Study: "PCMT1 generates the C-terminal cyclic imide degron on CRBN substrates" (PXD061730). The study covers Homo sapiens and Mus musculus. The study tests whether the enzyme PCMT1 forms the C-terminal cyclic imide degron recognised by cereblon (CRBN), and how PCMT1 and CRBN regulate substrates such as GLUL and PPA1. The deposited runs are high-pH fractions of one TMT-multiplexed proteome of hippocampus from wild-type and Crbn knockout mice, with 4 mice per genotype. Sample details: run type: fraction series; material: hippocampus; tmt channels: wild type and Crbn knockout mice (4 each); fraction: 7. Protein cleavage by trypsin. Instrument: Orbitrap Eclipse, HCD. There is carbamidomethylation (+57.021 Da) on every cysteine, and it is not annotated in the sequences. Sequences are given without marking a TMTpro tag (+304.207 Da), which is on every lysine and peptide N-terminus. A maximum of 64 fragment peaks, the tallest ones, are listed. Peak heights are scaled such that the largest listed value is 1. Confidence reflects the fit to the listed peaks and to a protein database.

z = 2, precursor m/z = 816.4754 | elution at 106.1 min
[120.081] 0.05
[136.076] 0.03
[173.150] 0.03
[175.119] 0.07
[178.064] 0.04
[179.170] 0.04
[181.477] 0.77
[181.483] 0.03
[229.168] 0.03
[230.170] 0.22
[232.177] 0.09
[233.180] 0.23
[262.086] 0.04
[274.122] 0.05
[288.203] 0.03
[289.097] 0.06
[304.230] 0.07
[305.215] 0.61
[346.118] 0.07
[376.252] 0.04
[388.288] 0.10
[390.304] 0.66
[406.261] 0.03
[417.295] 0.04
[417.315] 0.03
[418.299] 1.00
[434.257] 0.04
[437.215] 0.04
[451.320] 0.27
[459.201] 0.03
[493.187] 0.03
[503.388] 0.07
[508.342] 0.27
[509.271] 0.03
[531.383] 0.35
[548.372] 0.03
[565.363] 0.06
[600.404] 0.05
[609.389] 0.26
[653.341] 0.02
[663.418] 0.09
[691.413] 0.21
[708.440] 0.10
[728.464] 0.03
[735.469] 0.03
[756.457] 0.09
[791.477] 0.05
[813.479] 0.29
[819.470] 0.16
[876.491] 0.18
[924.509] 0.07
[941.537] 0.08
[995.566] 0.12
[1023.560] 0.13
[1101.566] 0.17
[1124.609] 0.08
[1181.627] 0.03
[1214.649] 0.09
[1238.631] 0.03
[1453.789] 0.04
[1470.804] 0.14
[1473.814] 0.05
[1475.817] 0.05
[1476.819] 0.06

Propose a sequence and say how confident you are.
IICQGFTGK
Confidence in the match: 99%

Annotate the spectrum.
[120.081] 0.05 imm. F
[136.076] 0.03 none
[173.150] 0.03 none
[175.119] 0.07 none
[178.064] 0.04 none
[179.170] 0.04 none
[181.477] 0.77 none
[181.483] 0.03 none
[229.168] 0.03 none
[230.170] 0.22 none
[232.177] 0.09 none
[233.180] 0.23 none
[262.086] 0.04 none
[274.122] 0.05 int(IC)
[288.203] 0.03 none
[289.097] 0.06 int(CQ)
[304.230] 0.07 none
[305.215] 0.61 tag ion
[346.118] 0.07 int(CQG)
[376.252] 0.04 none
[388.288] 0.10 none
[390.304] 0.66 a_1
[406.261] 0.03 none
[417.295] 0.04 none
[417.315] 0.03 none
[418.299] 1.00 b_1
[434.257] 0.04 none
[437.215] 0.04 none
[451.320] 0.27 y_1
[459.201] 0.03 int(ICQG)
[493.187] 0.03 int(CQGF)
[503.388] 0.07 a_2
[508.342] 0.27 y_2
[509.271] 0.03 none
[531.383] 0.35 b_2
[548.372] 0.03 none
[565.363] 0.06 none
[600.404] 0.05 none
[609.389] 0.26 y_3
[653.341] 0.02 none
[663.418] 0.09 a_3
[691.413] 0.21 b_3
[708.440] 0.10 none
[728.464] 0.03 none
[735.469] 0.03 none
[756.457] 0.09 y_4
[791.477] 0.05 a_4
[813.479] 0.29 y_5
[819.470] 0.16 b_4
[876.491] 0.18 b_5
[924.509] 0.07 y_6-NH3
[941.537] 0.08 y_6
[995.566] 0.12 a_6
[1023.560] 0.13 b_6
[1101.566] 0.17 y_7
[1124.609] 0.08 b_7
[1181.627] 0.03 b_8
[1214.649] 0.09 y_8
[1238.631] 0.03 none
[1453.789] 0.04 none
[1470.804] 0.14 none
[1473.814] 0.05 none
[1475.817] 0.05 none
[1476.819] 0.06 none

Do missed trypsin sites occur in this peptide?
Zero.

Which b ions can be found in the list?
b1, b2, b3, b4, b5, b6, b7 and b8.

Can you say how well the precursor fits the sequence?
Theoretical m/z = 816.4754, thus error = 0.0 ppm.

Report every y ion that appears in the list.
y1, y2, y3, y4, y5, y6, y7 and y8.